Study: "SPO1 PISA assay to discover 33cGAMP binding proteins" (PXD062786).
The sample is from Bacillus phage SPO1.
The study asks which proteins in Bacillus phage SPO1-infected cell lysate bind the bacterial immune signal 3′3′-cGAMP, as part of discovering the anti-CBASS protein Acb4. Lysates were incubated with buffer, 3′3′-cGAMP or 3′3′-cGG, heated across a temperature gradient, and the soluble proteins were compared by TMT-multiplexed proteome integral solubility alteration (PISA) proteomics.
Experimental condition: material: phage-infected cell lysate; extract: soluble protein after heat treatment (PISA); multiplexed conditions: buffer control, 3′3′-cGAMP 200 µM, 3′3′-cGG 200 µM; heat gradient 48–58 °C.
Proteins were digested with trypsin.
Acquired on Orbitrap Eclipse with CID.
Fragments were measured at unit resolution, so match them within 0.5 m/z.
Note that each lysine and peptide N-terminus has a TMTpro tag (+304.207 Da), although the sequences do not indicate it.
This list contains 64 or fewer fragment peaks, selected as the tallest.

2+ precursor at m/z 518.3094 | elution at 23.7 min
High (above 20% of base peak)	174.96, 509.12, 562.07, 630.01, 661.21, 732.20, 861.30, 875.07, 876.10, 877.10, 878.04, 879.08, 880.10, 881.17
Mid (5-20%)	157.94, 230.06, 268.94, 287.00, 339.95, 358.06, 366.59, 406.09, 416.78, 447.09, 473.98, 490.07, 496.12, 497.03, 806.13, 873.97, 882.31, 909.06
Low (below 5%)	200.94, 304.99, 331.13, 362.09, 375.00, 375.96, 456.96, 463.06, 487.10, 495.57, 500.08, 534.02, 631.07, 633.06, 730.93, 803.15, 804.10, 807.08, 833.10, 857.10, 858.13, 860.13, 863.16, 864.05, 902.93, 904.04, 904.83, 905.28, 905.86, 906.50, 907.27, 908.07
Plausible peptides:
#1 TGVVAER	almost certain, 98%
Mods: only the fixed ones
Calculated monoisotopic mass: 1034.6045 Da
Mass error: -0.2 ppm
Share of listed intensity explained: 36%
Backbone bonds with an ion: 6 of 6
Measured neutral mass: 1034.604 Da
Explained peaks:
- 174.96: y(1)
- 375.00: y(3)
- 473.98: y(4)
- 630.01: y(6)
- 406.09: b(1)
- 463.06: b(2)
- 562.07: b(3)
- 661.21: b(4)
- 732.20: b(5)
- 861.30: b(6)
- 157.94: y(1)-NH3
- 358.06: y(3)-NH3
- 456.96: y(4)-NH3
- 287.00: y(5)++ or y(2)-NH3
- 509.12: precursor-H2O++
- 631.07: y(6) isotope